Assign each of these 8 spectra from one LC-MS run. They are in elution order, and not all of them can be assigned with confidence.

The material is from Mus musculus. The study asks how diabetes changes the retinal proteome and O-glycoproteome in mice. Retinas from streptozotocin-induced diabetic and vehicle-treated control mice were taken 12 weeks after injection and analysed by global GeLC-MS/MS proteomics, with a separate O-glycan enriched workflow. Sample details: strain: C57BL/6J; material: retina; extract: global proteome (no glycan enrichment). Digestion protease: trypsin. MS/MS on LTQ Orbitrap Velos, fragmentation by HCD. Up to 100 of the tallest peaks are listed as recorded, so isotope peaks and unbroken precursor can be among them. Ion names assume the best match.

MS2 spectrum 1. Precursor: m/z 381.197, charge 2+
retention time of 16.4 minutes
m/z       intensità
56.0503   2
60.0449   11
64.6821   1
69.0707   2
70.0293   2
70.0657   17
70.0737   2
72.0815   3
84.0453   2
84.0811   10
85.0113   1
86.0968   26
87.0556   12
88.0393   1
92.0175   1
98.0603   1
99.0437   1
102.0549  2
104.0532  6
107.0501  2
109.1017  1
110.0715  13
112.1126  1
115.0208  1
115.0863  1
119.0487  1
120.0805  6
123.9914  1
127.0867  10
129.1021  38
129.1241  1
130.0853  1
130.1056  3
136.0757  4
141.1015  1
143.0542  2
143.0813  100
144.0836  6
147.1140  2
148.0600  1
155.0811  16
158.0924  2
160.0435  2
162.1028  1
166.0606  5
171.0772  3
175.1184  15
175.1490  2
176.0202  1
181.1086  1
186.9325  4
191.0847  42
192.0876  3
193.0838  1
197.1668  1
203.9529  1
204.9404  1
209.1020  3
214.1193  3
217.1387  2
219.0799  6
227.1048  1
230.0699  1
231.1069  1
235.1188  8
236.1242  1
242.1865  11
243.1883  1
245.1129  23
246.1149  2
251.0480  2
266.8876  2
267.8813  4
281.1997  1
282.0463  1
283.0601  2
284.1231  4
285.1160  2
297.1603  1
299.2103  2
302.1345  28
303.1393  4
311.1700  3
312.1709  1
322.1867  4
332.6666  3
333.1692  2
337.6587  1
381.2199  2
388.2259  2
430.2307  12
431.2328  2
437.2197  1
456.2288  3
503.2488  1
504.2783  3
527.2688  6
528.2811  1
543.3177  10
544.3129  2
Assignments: 148.0600 -> y1+, 245.1129 -> y2+, 302.1345 -> y3+, 430.2307 -> y4+, 543.3177 -> y5+, 219.0799 -> b2+, 227.1048 -> y2-H2O+, 284.1231 -> y3-H2O+, 60.0449 -> a1+, 191.0847 -> a2+, 299.2103 -> LKG internal, 70.0657 -> imm(P), 84.0453 -> imm(E-H2O), 84.0811 -> imm(K-NH3), 86.0968 -> imm(L/I), 102.0549 -> imm(E), 104.0532 -> imm(M), 192.0876 -> a2+ iso1, 246.1149 -> y2+ iso1, 303.1393 -> y3+ iso1, 431.2328 -> y4+ iso1
Suggested sequence: SMLKGPE
P(correct): 98%

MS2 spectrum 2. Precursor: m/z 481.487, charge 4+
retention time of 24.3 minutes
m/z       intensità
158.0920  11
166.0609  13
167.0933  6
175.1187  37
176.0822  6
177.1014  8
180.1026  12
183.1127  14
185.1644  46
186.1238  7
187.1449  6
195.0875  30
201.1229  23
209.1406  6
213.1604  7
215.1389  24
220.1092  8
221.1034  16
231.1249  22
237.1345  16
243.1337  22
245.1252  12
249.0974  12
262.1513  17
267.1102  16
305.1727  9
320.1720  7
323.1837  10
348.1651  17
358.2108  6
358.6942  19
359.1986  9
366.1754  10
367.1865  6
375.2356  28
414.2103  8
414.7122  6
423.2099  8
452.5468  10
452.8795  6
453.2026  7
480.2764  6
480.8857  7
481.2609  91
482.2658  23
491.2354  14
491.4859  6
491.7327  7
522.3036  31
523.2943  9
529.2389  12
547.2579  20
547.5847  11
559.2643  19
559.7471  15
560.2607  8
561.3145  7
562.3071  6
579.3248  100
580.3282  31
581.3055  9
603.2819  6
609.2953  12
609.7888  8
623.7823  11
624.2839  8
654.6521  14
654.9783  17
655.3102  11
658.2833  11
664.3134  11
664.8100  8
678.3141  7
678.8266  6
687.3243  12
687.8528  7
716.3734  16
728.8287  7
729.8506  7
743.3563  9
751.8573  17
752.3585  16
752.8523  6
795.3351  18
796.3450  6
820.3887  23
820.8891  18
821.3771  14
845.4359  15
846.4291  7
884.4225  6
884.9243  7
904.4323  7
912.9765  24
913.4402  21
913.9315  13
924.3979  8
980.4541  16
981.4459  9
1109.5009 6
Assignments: 175.1187 -> y1+, 262.1513 -> y2+, 375.2356 -> y3+, 158.0920 -> b3++, 245.1252 -> b5++, 716.3734 -> b7+, 358.6942 -> b7++, 603.2819 -> b12++, 358.2108 -> y3-NH3+, 884.4225 -> b9-H2O+, 359.1986 -> b7++ iso1
Suggested sequence: ASRSSRADADSTNSAAISR
P(correct): 90%

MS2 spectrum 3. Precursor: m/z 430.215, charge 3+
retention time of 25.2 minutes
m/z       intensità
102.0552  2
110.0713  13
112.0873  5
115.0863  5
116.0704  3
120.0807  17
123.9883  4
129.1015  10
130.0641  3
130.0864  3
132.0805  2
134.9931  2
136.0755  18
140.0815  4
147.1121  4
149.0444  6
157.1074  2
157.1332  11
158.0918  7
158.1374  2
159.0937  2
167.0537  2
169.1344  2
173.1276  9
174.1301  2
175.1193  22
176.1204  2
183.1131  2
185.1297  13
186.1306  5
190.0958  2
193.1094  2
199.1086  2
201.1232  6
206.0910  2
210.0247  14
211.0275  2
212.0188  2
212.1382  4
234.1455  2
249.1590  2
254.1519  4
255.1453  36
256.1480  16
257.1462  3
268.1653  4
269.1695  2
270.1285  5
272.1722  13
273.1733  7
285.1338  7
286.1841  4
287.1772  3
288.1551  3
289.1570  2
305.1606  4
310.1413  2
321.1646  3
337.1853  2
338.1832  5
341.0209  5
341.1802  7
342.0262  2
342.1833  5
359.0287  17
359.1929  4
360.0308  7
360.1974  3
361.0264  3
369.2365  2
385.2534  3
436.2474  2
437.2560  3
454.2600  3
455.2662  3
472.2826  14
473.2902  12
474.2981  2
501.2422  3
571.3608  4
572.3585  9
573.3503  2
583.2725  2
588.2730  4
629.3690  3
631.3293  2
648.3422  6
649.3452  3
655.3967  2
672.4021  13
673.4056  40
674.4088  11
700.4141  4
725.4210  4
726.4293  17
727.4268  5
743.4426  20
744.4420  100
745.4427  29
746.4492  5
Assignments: 175.1193 -> y1+, 588.2730 -> y8++, 338.1832 -> b5++, 157.1074 -> y1-H2O+, 158.0918 -> y1-NH3+, 102.0552 -> imm(E), 112.0873 -> imm(R-NH3), 120.0807 -> imm(F), 136.0755 -> imm(Y), 159.0937 -> y1-NH3+ iso1, 176.1204 -> y1+ iso1
Suggested sequence: LERFEFYER
P(correct): 45%
Next best: FHTITTSYYR (5%)
The evidence is split between these peptides.

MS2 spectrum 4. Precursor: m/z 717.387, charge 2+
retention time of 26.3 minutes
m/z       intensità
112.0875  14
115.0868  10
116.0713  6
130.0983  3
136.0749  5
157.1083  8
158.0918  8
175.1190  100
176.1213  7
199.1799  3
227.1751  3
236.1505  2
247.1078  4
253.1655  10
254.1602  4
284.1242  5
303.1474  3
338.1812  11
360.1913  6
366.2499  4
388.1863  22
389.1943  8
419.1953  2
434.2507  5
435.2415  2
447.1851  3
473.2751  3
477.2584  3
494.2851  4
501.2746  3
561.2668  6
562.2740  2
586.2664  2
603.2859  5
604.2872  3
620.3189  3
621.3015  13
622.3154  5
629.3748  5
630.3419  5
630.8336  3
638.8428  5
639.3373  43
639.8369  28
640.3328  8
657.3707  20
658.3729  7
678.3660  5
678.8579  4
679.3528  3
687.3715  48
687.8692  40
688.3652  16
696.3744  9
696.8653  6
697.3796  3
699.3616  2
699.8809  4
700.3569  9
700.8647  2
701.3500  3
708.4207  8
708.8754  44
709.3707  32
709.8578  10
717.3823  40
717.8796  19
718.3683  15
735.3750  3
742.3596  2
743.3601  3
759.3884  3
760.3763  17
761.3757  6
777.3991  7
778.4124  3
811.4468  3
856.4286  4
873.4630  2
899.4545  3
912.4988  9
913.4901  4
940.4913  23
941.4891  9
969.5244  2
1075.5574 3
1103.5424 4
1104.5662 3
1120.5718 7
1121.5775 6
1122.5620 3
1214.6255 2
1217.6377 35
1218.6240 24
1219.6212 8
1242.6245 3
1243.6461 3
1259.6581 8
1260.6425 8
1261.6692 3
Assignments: 175.1190 -> y1+, 494.2851 -> y3+, 777.3991 -> y6+, 388.1863 -> b3+, 501.2746 -> b4+, 657.3707 -> b5+, 811.4468 -> b7+, 940.4913 -> b8+, 1103.5424 -> b9+, 1259.6581 -> b10+, 157.1083 -> y1-H2O+, 158.0918 -> y1-NH3+, 477.2584 -> y3-NH3+, 759.3884 -> y6-H2O+, 760.3763 -> y6-NH3+, 1242.6245 -> b10-NH3+, 247.1078 -> a2+, 360.1913 -> a3+, 473.2751 -> a4+, 629.3748 -> a5+, 912.4988 -> a8+, 1075.5574 -> a9+, 708.8754 -> prec-NH3++, 717.3823 -> prec++, 284.1242 -> PGE internal, 447.1851 -> PGEY internal, 603.2859 -> PGEYR internal, 112.0875 -> imm(R-NH3), 136.0749 -> imm(Y), 176.1213 -> y1+ iso1, 604.2872 -> PGEYR internal iso1, 658.3729 -> b5+ iso1, 709.3707 -> prec-NH3++ iso1, 717.8796 -> prec++ iso1, 761.3757 -> y6-NH3+ iso1, 941.4891 -> b8+ iso1
Suggested sequence: (pyro)-QYLLRPGEYRR
P(correct): 99%

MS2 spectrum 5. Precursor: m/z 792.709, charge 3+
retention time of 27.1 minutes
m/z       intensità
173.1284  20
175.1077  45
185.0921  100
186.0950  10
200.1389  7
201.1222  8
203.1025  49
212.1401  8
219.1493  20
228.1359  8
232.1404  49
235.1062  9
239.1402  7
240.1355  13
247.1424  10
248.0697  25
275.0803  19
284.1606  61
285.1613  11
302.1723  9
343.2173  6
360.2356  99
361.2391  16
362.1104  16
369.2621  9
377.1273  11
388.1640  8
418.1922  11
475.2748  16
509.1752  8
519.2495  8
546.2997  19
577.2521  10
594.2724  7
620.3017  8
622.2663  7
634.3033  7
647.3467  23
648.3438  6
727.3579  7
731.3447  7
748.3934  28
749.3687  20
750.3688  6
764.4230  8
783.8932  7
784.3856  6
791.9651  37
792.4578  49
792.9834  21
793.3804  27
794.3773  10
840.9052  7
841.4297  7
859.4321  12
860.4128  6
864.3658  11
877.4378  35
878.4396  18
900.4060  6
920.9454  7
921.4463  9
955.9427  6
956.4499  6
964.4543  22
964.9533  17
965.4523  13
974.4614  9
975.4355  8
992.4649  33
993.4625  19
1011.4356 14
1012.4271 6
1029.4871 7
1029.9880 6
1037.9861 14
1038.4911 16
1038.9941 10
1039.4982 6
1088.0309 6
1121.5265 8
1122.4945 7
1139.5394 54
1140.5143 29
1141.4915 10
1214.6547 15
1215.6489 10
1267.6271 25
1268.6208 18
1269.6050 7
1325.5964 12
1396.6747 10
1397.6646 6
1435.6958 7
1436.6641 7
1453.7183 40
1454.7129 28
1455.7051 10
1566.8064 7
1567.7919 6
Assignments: 360.2356 -> y3+, 546.2997 -> y5+, 647.3467 -> y6+, 748.3934 -> y7+, 877.4378 -> y8+, 992.4649 -> y9+, 1139.5394 -> y10+, 1267.6271 -> y11+, 1396.6747 -> y12+, 1453.7183 -> y13+, 727.3579 -> y13++, 1566.8064 -> y14+, 783.8932 -> y14++, 840.9052 -> y15++, 920.9454 -> y16++, 964.4543 -> y17++, 1037.9861 -> y18++, 203.1025 -> b2+, 302.1723 -> b3+, 859.4321 -> y8-H2O+, 860.4128 -> y8-NH3+, 974.4614 -> y9-H2O+, 975.4355 -> y9-NH3+, 1121.5265 -> y10-H2O+, 1122.4945 -> y10-NH3+, 1435.6958 -> y13-H2O+, 1436.6641 -> y13-NH3+, 955.9427 -> y17-NH3++, 1029.4871 -> y18-NH3++, 185.0921 -> b2-H2O+, 284.1606 -> b3-H2O+, 175.1077 -> a2+, 173.1284 -> TV-CO internal, 200.1389 -> NL-CO internal, 201.1222 -> TV internal, 228.1359 -> NL internal, 235.1062 -> FS internal, 248.0697 -> SC(cam) internal, 275.0803 -> C(cam)N internal, 388.1640 -> C(cam)NL internal, 186.0950 -> b2-H2O+ iso1, 285.1613 -> b3-H2O+ iso1, 361.2391 -> y3+ iso1, 878.4396 -> y8+ iso1, 921.4463 -> y16++ iso1, 956.4499 -> y17-NH3++ iso1, 964.9533 -> y17++ iso1, 965.4523 -> y17++ iso2, 993.4625 -> y9+ iso1, 1029.9880 -> y18-NH3++ iso1, 1038.4911 -> y18++ iso1, 1038.9941 -> y18++ iso2, 1039.4982 -> y18++ iso3, 1268.6208 -> y11+ iso1, 1454.7129 -> y13+ iso1, 1455.7051 -> y13+ iso2
Suggested sequence: TTVFSC(cam)NLGEKFDETTADGRK
P(correct): 99%

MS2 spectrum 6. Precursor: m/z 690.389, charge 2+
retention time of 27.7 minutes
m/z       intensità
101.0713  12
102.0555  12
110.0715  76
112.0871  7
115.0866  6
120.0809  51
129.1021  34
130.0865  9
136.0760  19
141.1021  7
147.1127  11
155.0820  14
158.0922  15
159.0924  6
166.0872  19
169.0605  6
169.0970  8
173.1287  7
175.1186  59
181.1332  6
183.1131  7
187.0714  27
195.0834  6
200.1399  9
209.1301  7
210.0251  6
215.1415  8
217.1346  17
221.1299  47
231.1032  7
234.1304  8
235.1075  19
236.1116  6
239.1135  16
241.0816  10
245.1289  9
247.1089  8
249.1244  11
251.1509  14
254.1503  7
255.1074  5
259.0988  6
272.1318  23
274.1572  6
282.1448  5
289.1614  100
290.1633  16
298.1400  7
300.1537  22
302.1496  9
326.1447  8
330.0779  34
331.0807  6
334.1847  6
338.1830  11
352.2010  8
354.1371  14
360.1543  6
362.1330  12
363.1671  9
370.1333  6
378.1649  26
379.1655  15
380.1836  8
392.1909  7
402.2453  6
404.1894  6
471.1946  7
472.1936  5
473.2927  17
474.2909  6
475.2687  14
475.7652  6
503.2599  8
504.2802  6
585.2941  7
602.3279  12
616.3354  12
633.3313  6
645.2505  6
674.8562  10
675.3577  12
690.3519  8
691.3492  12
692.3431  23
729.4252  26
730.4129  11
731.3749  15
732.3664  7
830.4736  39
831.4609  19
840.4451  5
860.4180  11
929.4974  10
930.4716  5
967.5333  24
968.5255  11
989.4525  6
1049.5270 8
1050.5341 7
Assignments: 175.1186 -> y1+, 289.1614 -> y2+, 404.1894 -> y3+, 503.2599 -> y4+, 616.3354 -> y5+, 729.4252 -> y6+, 830.4736 -> y7+, 967.5333 -> y8+, 187.0714 -> b2+, 300.1537 -> b3+, 158.0922 -> y1-NH3+, 272.1318 -> y2-NH3+, 475.2687 -> y8-H2O++, 169.0605 -> b2-H2O+, 282.1448 -> b3-H2O+, 633.3313 -> b6-H2O+, 102.0555 -> a1+, 334.1847 -> IHT-H2O internal, 352.2010 -> IHT internal, 110.0715 -> imm(H), 112.0871 -> imm(R-NH3), 290.1633 -> y2+ iso1
Suggested sequence: EGIIHTLIVDNR
P(correct): 99%

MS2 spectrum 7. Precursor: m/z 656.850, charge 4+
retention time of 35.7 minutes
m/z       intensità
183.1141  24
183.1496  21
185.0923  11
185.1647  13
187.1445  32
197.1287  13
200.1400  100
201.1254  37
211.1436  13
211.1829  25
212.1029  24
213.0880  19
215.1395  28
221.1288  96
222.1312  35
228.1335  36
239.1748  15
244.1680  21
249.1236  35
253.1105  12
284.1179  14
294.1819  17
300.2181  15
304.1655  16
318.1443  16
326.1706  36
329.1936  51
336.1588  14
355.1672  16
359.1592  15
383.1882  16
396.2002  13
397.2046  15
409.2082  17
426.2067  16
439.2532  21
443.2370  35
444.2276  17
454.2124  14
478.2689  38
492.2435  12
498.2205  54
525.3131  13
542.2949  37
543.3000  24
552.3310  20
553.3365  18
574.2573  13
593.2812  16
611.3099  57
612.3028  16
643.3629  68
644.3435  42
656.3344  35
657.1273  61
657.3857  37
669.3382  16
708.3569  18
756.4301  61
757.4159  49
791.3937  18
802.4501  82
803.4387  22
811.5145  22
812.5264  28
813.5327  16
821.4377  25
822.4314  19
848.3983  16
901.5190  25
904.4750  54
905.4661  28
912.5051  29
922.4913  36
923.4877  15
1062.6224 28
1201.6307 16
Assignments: 329.1936 -> y3+, 443.2370 -> y4+, 542.2949 -> y5+, 643.3629 -> y6+, 756.4301 -> y7+, 1201.6307 -> y12+, 211.1436 -> b2+, 397.2046 -> b4+, 611.3099 -> b6+, 708.3569 -> b7+, 821.4377 -> b8+, 922.4913 -> b9+, 426.2067 -> y4-NH3+, 478.2689 -> b5-H2O+, 593.2812 -> b6-H2O+, 803.4387 -> b8-H2O+, 904.4750 -> b9-H2O+, 183.1496 -> a2+, 326.1706 -> DPL internal, 359.1592 -> SDGV internal, 498.2205 -> PADVD internal, 543.3000 -> y5+ iso1, 923.4877 -> b9+ iso1
Suggested sequence: IPADVDPLTITSSLSSDGVLTVNGPR
P(correct): 90%

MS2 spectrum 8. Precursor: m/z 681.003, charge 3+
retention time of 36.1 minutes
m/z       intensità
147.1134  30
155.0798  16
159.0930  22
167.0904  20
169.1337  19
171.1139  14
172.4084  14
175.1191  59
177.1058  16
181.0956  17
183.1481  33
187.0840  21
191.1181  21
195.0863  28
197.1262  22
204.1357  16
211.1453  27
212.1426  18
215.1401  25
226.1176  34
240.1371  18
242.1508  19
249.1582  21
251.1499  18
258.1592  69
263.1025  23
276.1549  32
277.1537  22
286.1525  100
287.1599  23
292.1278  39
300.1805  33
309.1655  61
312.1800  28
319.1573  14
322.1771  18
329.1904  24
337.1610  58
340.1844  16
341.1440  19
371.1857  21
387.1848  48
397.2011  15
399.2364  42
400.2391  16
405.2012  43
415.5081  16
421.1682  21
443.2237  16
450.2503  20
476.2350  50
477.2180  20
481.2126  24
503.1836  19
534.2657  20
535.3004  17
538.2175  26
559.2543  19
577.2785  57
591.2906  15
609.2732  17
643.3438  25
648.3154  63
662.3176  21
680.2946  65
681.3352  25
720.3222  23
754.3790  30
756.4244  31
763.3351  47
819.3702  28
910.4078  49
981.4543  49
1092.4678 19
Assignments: 147.1134 -> y1+, 276.1549 -> y2+, 405.2012 -> y3+, 476.2350 -> y4+, 577.2785 -> y5+, 648.3154 -> y6+, 763.3351 -> y7+, 910.4078 -> y8+, 981.4543 -> y9+, 286.1525 -> b2+, 399.2364 -> b3+, 387.1848 -> y3-H2O+, 1092.4678 -> y10-NH3+, 258.1592 -> a2+, 421.1682 -> YQE internal, 591.2906 -> WLYQ internal, 159.0930 -> imm(W), 400.2391 -> b3+ iso1
Suggested sequence: VWLYQELQAFDATAEEK
P(correct): 99%